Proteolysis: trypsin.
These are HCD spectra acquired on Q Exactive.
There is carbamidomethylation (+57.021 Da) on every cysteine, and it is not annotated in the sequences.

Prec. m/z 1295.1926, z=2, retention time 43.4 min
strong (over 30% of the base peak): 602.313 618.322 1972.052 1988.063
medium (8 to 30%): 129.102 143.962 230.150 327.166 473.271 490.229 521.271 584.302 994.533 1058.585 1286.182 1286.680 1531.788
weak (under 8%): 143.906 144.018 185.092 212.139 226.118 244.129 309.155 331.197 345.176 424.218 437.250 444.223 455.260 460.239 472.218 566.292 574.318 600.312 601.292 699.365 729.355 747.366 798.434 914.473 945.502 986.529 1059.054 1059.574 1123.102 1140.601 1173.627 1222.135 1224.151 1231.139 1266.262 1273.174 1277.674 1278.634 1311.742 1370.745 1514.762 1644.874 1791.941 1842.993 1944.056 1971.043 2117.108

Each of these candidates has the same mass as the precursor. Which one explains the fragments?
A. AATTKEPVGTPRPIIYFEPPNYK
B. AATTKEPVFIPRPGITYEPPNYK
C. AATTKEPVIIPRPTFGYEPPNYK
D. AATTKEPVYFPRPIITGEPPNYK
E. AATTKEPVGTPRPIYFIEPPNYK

Result: B, AATTKEPVFIPRPGITYEPPNYK. The b and y ion matches total 23 for A, 29 for B, 23 for C, 23 for D and 23 for E.

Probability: 99%
Matched peaks:
y3 424.218
y4 521.271
y5 618.322
y6 747.366
y11 1278.634
y13 1531.788
y14 1644.874
y15 1791.941
y17 1988.063
y17^2 994.533
y18 2117.108
y18^2 1059.054
y19^2 1123.102
y20^2 1173.627
y21^2 1224.151
b3 244.129
b4 345.176
b5 473.271
b6 602.313
b7 699.365
b8 798.434
b9 945.502
b10 1058.585
b12 1311.742
b17 1842.993
b18 1972.052
b18^2 986.529
b21^2 1140.601
b22^2 1222.135
y1-18 129.102
y5-17 601.292
y6-18 729.355
y13-17 1514.762
y17-17 1971.043
b3-18 226.118
b4-18 327.166
b5-18 455.260
b6-18 584.302
a6 574.318
a18 1944.056
prec-18^2 1286.182
prec-17^2 1286.680
int TK-18 212.139
int TK 230.150
int PPN 309.155
int TTK 331.197
int TTKE 460.239
int PPNY 472.218